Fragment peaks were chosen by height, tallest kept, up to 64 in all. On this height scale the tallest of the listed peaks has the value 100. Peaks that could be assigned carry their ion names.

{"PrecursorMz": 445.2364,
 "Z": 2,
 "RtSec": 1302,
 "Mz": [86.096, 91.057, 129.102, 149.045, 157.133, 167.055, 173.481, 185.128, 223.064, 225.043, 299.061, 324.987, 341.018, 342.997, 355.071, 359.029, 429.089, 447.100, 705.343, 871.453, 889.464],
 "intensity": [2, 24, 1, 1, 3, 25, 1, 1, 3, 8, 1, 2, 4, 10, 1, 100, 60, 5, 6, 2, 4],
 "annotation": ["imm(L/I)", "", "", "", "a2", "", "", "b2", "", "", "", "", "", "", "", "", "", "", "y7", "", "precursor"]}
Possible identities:
  ALSDTPAKS (tentative)

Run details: organism=Homo sapiens. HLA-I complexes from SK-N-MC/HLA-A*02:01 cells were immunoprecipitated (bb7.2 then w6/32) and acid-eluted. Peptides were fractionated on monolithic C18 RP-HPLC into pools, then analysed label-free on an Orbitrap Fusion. Sample details: run type: fraction series; strain: SK-N-MC expressing HLA-A*02:01; material: cells; health: Ewing sarcoma; treatment: untreated; extract: HLA class I peptides (bb7.2 immunoprecipitation); fraction: 7. Protease: none. The measurements were made on Orbitrap Fusion.